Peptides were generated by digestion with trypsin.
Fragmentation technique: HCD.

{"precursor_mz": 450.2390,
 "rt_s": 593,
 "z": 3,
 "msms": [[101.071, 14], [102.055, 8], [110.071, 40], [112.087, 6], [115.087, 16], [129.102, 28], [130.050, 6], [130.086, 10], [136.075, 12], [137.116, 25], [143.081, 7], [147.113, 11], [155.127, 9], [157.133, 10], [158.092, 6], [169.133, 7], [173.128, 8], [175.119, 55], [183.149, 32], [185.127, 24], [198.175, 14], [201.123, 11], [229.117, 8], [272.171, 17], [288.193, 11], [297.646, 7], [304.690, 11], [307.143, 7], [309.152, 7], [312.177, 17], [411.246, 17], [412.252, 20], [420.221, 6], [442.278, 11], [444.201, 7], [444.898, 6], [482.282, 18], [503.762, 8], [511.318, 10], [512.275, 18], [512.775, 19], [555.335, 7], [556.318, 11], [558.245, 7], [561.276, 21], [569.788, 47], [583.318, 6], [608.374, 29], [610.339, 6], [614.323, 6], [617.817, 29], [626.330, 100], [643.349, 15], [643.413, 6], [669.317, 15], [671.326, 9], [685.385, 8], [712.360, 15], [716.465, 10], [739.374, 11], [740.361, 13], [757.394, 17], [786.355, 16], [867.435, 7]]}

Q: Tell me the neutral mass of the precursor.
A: 1347.695 Da. Working: subtract the proton mass 1.00728 from the m/z, then multiply by 3.

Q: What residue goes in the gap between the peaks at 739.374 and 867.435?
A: The gap equals 128.061 and corresponds to glutamine (Q), which has a residue mass of 128.059.

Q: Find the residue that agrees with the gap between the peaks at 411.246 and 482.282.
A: They sit 71.036 apart, and that matches alanine (A) (residue mass 71.037).

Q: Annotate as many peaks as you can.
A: {"175.12": "y1+ +R", "312.18": "y2+ +H", "411.25": "y3+ +V", "482.28": "y4+ +A", "610.34": "y5+ +Q", "512.28": "y8++ +REQ", "569.79": "y9++ +D", "626.33": "y10++ +L", "739.37": "b6+", "867.44": "b7+ +Q", "158.09": "y1-NH3+", "503.76": "y8-NH3++", "561.28": "y9-NH3++", "617.82": "y10-NH3++", "297.65": "b5-NH3++", "183.15": "a2+", "201.12": "internal-LD-CO", "229.12": "internal-LD", "101.07": "imm(Q)", "102.06": "imm(E)", "110.07": "imm(H)", "112.09": "imm(R-NH3)", "512.78": "y8++ iso1"}

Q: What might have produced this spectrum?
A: PLDREQQAVHR
Estimated probability: 99%

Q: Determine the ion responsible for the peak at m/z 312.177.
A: That peak, m/z 312.177, is y2+: the last 2 residues (HR), charge 1+.